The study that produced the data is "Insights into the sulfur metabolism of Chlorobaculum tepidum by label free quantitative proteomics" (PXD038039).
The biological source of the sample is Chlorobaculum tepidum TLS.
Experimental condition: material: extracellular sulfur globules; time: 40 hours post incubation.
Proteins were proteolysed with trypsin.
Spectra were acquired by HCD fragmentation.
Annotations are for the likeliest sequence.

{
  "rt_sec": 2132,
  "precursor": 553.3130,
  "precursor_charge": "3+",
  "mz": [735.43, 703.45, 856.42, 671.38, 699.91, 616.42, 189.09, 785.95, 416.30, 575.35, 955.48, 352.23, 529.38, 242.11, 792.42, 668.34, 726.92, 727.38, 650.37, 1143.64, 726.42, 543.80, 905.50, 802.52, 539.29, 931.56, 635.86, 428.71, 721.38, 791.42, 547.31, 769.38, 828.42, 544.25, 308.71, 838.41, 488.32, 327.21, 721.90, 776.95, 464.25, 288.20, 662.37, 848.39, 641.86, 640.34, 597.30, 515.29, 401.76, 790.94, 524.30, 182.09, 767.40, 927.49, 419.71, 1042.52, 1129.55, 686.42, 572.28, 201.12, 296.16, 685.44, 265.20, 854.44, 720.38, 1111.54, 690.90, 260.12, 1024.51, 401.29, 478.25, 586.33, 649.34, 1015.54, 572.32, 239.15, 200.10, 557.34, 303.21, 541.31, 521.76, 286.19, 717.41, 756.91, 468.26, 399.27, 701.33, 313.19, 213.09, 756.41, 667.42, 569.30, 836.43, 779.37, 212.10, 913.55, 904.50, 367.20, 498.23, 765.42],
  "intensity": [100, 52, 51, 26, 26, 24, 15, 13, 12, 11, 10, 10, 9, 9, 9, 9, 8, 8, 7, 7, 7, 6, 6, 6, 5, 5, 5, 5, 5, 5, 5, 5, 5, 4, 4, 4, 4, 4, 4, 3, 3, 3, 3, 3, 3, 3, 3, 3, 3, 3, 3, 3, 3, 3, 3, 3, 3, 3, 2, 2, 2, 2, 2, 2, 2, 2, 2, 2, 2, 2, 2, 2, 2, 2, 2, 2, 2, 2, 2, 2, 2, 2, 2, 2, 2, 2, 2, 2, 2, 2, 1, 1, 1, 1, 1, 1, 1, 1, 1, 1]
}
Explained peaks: b2 189.09; SI internal 201.12; PD internal 213.09; b3-H2O 242.11; b3 260.12; y4 2+ 265.20; y2-NH3 286.19; y2 303.21; y5 2+ 308.71; AVR internal 327.21; y6 2+ 352.23; y3-NH3 399.27; y7 2+ 401.76; y3 416.30; b8-H2O 2+ 419.71; b8 2+ 428.71; VRPD internal 468.26; b9 2+ 478.25; RPDE internal 498.23; b5 515.29; b10 2+ 521.76; y14 3+ 524.30; y4 529.38; precursor-H2O 3+ 547.31; y10 2+ 572.32; y5 616.42; y11-NH3 2+ 641.86; y11 2+ 650.37; y6-H2O 685.44; y6-NH3 686.42; y12-H2O 2+ 690.90; y12 2+ 699.91; y6 703.45; y13-H2O 2+ 726.42; y13-NH3 2+ 726.92; b7 727.38; y13 2+ 735.43; b14 2+ 756.41; b14 2+ isotope 756.91; y14-H2O 2+ 776.95; y14 2+ 785.95; y7 802.52; a8 828.42; b8-H2O 838.41; b8 856.42; y8-H2O 913.55; a9 927.49; y8 931.56; b9 955.48; b10-H2O 1024.51; b10 1042.52; b11-H2O 1111.54; b11 1129.55; y10 1143.64
Candidates, best first:
* STAVRPDEVSSILRK | very strong, 99%
Modified residues: none
Molecular formula: C70H124N22O24
Error: +0.8 ppm
Matched intensity: 73%
Cleavages seen: 13 of 14
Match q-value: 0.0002
From protein: ATP synthase subunit alpha (atpA, Q8KAW8)
Residues: 2-16
Taxon: Chlorobaculum tepidum
Neutral mass: 1656.917 Da
Residues the ladder does not order: P6-D7
Likely co-fragmented peptide: QAIAANVFNR (2+), giving b2 200.10; b3 313.19; b6 569.30; y5 649.34; y6 720.38; y8 904.50